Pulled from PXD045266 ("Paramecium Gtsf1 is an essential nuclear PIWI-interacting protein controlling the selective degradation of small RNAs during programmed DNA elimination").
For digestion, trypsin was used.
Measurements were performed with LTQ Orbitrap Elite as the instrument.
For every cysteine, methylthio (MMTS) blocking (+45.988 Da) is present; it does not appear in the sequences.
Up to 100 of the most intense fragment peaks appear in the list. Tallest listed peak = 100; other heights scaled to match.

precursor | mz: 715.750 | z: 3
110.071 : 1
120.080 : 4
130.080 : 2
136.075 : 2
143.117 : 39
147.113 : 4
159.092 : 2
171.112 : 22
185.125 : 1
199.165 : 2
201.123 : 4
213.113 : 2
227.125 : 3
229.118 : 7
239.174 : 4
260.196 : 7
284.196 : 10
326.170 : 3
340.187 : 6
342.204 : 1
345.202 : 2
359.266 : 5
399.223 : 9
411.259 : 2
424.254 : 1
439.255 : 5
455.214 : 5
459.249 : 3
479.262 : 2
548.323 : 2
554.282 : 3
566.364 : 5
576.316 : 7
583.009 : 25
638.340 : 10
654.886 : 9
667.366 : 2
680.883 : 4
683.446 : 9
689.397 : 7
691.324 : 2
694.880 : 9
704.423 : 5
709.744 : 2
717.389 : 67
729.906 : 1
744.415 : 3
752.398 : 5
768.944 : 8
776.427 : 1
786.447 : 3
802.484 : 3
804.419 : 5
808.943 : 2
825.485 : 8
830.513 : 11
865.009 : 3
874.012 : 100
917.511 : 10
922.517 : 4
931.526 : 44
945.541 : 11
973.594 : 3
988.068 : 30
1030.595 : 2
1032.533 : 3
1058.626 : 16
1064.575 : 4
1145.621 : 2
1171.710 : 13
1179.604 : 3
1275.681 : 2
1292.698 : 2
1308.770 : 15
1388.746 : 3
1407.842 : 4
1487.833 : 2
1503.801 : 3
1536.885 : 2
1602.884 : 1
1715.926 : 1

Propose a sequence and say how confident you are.
1) GLLDPLEVHLLDFPNIVIK - 99%

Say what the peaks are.
Imm-H = 110.071, Imm-F = 120.080, a2 = 143.117, y1 = 147.113, b2 = 171.112, int LD-28 = 201.123, int LD = 229.118, y2 = 260.196, b3 = 284.196, int LDP = 326.170, int PLE = 340.187, int LLD = 342.204, y3 = 359.266, b4 = 399.223, int PNIV = 424.254, int LLDP = 439.255, int DPLE = 455.214, int LEVH = 479.262, int PLEVH = 576.316, y11^2 = 654.886, y6 = 683.446, int PLEVHL = 689.397, y12^2 = 704.423, precursor-18^3 = 709.744, y13^2 = 768.944, y14^2 = 825.485, y7 = 830.513, y15-18^2 = 865.009, y15^2 = 874.012, y16-18^2 = 922.517, y16^2 = 931.526, y8 = 945.541, y17^2 = 988.068, y9 = 1058.626, y10 = 1171.710, y11 = 1308.770, y12 = 1407.842, y13 = 1536.885

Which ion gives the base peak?
That's y15^2 at m/z 874.012, in other words the last 15 residues (PLEVHLLDFPNIVIK), charge 2+.